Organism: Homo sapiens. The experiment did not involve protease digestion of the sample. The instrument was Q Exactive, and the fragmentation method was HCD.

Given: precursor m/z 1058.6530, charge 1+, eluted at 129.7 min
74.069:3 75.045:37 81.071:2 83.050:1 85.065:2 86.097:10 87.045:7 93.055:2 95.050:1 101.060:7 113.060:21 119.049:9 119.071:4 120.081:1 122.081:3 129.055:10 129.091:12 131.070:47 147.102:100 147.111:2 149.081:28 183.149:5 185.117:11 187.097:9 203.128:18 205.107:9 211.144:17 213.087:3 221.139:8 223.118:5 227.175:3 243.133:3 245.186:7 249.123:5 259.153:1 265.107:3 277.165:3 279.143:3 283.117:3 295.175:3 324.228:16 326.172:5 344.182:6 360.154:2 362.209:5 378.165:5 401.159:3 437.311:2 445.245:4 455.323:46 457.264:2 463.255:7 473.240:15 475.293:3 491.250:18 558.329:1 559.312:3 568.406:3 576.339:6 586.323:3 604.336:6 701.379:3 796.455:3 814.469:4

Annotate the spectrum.
mz,ion
86.097,imm L/I
120.081,imm F
227.175,y2-H2O
243.133,b2
245.186,y2
324.228,IPL internal
344.182,b3
360.154,ETF-H2O internal
362.209,TFI internal
378.165,ETF internal
437.311,y4-H2O
455.323,y4
463.255,a4
473.240,b4-H2O
491.250,b4
568.406,y5
576.339,a5
586.323,b5-H2O
604.336,b5
701.379,b6
796.455,b7-H2O
814.469,b7

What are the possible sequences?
{"IETFIPLLL": 0.99}